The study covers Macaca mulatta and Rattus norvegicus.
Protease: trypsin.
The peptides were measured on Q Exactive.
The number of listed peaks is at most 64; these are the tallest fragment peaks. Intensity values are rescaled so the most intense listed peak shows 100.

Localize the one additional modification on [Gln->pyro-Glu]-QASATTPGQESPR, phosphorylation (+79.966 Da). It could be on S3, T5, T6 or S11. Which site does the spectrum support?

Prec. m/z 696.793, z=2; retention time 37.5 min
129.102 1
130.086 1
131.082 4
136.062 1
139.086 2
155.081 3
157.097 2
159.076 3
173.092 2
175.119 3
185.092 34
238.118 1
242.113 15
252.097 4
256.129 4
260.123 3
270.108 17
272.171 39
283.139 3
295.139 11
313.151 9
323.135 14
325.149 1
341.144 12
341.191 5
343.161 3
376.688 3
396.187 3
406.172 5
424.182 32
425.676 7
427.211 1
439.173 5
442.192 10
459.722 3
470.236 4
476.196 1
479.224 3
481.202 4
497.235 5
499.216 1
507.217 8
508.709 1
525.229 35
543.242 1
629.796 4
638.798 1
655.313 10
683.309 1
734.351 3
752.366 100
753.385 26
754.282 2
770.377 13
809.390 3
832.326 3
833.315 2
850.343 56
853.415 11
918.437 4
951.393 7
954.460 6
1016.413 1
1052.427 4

The peptide is [Gln->pyro-Glu]-QASATTPGQES[Phospho]PR; the site is S11. The fragment evidence, y7++ at 425.676, y3+ at 439.173 and y7+ at 850.343, agrees with S11 but not with T6. With the modification on S11 there is a fit to y7++ at 425.676, b5+ at 442.192 and y7+ at 850.343; with it on T5 there is not. A fit to b3+ at 270.108, b4+ at 341.144 and y7+ at 850.343 is obtained with S11 and not with S3.

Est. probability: 0.99
Interpreted peaks: {"y1+ +R": 175.119, "y2+ +P": 272.171, "y3+ +S[Phospho]": 439.173, "y7+": 850.343, "y7++": 425.676, "y8+ +T": 951.393, "y8++": 476.196, "b3+ +[Gln->pyro-Glu]-QAS": 270.108, "b4+ +A": 341.144, "b5+ +T": 442.192, "b6+ +T": 543.242, "y3-H3PO4+": 341.191, "y4-H3PO4+": 470.236, "y6-H3PO4+": 655.313, "y7-H3PO4+": 752.366, "y7-H2O+": 832.326, "y7-NH3+": 833.315, "y7-H3PO4++": 376.688, "y8-H3PO4+": 853.415, "y8-H3PO4++": 427.211, "y9-H3PO4+": 954.460, "b3-H2O+": 252.097, "b4-H2O+": 323.135, "b5-H2O+": 424.182, "b6-H2O+": 525.229, "a2+": 155.081, "a3+": 242.113, "a4+": 313.151, "internal AS-CO": 131.082, "internal AS": 159.076, "internal AT": 173.092, "internal TPG-H2O": 238.118, "internal TPG": 256.129, "internal SAT": 260.123, "internal PGQ": 283.139}